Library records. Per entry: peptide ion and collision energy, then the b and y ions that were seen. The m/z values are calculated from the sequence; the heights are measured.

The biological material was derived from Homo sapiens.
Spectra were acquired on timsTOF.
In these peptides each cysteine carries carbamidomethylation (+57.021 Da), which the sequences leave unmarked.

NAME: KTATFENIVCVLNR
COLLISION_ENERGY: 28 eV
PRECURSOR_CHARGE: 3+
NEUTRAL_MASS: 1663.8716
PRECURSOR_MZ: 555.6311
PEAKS
331.176 (58) "y(5)++"
402.235 (45) "b(4)"
402.246 (81) "y(3)"
501.314 (42) "y(4)"
549.303 (8) "b(5)"
661.345 (93) "y(5)"
678.346 (43) "b(6)"
760.413 (100) "y(6)"
792.389 (40) "b(7)"
873.497 (17) "y(7)"
905.473 (49) "b(8)"
987.540 (60) "y(8)"
1004.541 (17) "b(9)"

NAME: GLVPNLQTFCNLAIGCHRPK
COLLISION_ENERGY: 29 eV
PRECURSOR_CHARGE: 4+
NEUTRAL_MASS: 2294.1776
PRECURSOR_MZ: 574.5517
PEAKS
469.753 (100) "y(8)++"
526.295 (56) "y(9)++"
663.332 (61) "y(11)++"
736.866 (47) "y(12)++"
754.378 (41) "y(6)"
787.390 (66) "y(13)++"
867.462 (64) "y(7)"
907.961 (44) "y(15)++"
938.499 (26) "y(8)"

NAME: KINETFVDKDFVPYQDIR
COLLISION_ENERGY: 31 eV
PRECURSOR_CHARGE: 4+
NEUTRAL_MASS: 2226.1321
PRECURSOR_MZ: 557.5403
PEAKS
266.148 (19) "y(4)++"
288.203 (57) "y(2)"
396.206 (72) "y(6)++"
403.230 (67) "y(3)"
531.289 (51) "y(4)"
586.320 (84) "b(5)"
595.806 (57) "b(10)++"
669.340 (87) "b(11)++"
694.352 (73) "y(5)"
718.875 (64) "b(12)++"
733.388 (41) "b(6)"
767.401 (36) "b(13)++"
791.405 (100) "y(6)"
832.456 (36) "b(7)"
947.483 (45) "b(8)"
993.484 (24) "y(16)++"
1190.605 (40) "b(10)"

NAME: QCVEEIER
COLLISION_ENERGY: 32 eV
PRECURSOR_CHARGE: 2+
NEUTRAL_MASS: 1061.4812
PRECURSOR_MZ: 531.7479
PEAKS
289.096 (35) "b(2)"
304.162 (54) "y(2)"
388.165 (52) "b(3)"
417.246 (61) "y(3)"
546.288 (47) "y(4)"
675.331 (100) "y(5)"
774.399 (66) "y(6)"
888.377 (41) "b(7)"
934.430 (52) "y(7)"

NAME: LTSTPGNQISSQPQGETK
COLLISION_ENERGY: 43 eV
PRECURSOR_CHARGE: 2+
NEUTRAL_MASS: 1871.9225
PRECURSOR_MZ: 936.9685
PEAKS
403.219 (70) "b(4)"
434.225 (100) "y(4)"
562.283 (87) "y(5)"
659.336 (63) "y(6)"
799.394 (38) "b(8)"
874.427 (48) "y(8)"
912.479 (28) "b(9)"
961.458 (59) "y(9)"
999.511 (56) "b(10)"
1074.543 (33) "y(10)"